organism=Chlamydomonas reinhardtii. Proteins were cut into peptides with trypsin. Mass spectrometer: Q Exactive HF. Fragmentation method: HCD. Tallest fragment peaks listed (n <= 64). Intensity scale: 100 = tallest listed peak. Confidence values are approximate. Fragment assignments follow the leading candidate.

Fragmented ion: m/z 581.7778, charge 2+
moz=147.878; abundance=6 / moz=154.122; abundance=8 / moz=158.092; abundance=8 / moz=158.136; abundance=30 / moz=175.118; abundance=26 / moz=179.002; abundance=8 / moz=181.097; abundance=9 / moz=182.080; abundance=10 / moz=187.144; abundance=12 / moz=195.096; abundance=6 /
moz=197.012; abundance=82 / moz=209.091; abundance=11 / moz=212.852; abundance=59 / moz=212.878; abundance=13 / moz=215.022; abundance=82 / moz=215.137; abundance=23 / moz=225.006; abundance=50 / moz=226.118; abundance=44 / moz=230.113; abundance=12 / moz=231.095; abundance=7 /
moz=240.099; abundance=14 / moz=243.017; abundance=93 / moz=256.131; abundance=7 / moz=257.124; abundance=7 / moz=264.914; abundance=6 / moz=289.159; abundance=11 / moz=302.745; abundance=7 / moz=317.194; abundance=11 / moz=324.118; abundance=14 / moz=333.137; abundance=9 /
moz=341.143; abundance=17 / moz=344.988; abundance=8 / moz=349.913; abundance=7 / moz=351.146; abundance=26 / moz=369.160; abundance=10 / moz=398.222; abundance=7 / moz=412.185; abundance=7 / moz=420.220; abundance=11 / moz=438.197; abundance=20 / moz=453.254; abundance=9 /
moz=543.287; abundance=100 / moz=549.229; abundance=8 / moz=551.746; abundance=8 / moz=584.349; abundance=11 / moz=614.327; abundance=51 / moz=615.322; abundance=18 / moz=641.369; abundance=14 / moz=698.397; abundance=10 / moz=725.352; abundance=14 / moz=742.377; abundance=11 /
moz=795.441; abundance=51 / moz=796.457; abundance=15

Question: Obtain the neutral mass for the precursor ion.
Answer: Neutral mass: 1161.541 Da; formula: (m/z − 1.00728) × 2.

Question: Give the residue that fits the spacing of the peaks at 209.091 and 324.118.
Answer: The match is aspartate (D): gap 115.027, residue mass 115.027.

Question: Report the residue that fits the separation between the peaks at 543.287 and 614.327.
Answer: The two peaks differ by 71.040; this matches alanine (A), residue mass 71.037.

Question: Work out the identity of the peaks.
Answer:
y1 +R: 175.118
y3 +AA: 317.194
y5 +PE: 543.287
y6 +A: 614.327
y7 +Q: 742.377
y8++ +P: 420.220
b2 +[Gln->pyro-Glu]-QP: 209.091
b3 +D: 324.118
b5 +PQ: 549.229
y1-NH3: 158.092
y7-NH3: 725.352
a2: 181.097
internal-DPQ: 341.143
internal-DPQA: 412.185
internal-PDPQ: 438.197

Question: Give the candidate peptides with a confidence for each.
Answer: [Gln->pyro-Glu]-QPDPQAPEAAR - 99%

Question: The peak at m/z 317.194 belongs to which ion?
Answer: The peak at m/z 317.194 comes from y3, that is, the last 3 residues (AAR), charge 1+.

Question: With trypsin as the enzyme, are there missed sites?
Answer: Zero.

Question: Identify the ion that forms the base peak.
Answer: That peak, m/z 543.287, is y5: the last 5 residues (PEAAR), charge 1+.